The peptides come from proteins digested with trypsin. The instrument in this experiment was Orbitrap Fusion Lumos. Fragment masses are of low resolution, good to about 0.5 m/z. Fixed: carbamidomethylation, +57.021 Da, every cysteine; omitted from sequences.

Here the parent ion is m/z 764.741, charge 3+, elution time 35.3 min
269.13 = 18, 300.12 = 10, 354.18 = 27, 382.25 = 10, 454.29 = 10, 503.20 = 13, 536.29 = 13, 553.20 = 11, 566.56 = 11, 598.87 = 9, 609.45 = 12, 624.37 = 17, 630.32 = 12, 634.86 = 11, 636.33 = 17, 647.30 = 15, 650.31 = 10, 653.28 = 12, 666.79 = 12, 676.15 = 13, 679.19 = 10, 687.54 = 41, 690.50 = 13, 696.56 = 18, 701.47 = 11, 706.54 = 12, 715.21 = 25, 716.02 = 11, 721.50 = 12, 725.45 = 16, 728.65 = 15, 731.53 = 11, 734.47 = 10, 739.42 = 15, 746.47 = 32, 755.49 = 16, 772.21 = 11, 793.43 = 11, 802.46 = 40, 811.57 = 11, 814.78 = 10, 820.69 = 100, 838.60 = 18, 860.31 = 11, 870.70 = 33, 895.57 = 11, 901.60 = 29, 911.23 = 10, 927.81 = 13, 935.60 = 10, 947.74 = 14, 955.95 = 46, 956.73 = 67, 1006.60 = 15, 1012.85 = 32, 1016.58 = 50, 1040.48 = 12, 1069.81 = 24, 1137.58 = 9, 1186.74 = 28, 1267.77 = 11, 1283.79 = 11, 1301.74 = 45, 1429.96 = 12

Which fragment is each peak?
- y7, 687.54
- y8, 802.46
- y9, 901.60
- y10, 1016.58
- y12, 1186.74
- y13, 1301.74
- y14, 1429.96
- y15^2, 772.21
- y16^2, 820.69
- y18^2, 927.81
- y19^2, 955.95
- y20^2, 1012.85
- y21^2, 1069.81
- b3, 269.13
- b4, 382.25
- b7, 653.28
- b14^2, 696.56
- b6-18, 536.29
- b7-17, 636.33

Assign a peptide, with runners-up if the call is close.
GPNIGDVPLKDGIDVDGGEALLK - very high

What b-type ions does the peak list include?
b3, b4, b7 and b14.

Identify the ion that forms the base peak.
Identity of m/z 820.69: y16^2 - the last 16 residues (PLKDGIDVDGGEALLK), charge 2+.